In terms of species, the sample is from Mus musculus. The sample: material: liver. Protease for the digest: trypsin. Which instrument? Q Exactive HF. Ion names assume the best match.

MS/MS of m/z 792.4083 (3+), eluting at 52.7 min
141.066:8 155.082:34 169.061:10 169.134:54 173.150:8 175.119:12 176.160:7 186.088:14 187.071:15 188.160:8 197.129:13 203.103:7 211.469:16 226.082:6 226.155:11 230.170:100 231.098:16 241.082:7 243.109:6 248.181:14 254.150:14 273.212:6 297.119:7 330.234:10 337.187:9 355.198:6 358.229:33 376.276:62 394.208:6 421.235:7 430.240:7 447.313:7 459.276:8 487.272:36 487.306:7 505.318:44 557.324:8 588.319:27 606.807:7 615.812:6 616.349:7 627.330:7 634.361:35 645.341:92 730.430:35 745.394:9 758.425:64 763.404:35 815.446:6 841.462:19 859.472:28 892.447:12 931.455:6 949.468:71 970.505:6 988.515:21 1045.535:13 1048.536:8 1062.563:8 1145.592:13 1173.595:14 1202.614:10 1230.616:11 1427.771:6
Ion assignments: 376.276: y1, 505.318: y2, 634.361: y3, 763.404: y4, 892.447: y5, 949.468: y6, 1048.536: y7, 1145.592: y8, 1202.614: y9, 358.229: b1, 487.272: b2, 588.319: b3, 645.341: b4, 758.425: b5, 859.472: b6, 988.515: b7, 1045.535: b8, 1173.595: b9, 1230.616: b10, 487.306: y2-H2O, 616.349: y3-H2O, 745.394: y4-H2O, 931.455: y6-H2O, 627.330: b4-H2O, 841.462: b6-H2O, 970.505: b7-H2O, 330.234: a1, 459.276: a2, 730.430: a5, 155.082: internal GP, 169.061: internal EG-H2O, 169.134: internal PV-CO, 186.088: internal GQ, 187.071: internal EG, 197.129: internal PV, 203.103: internal ET-CO, 231.098: internal ET, 243.109: internal GQG, 254.150: internal GPV, 230.170: intact tag
Best match: [TMT6plex]-QETGITEGQGPVGEEEEK[TMT6plex] - strong
Mods: a TMT 6/10/11-plex tag on the N-terminus and a TMT 6/10/11-plex tag on K18; Theoretical neutral mass: 2374.1906 Da; Cleavages seen: 17 of 17; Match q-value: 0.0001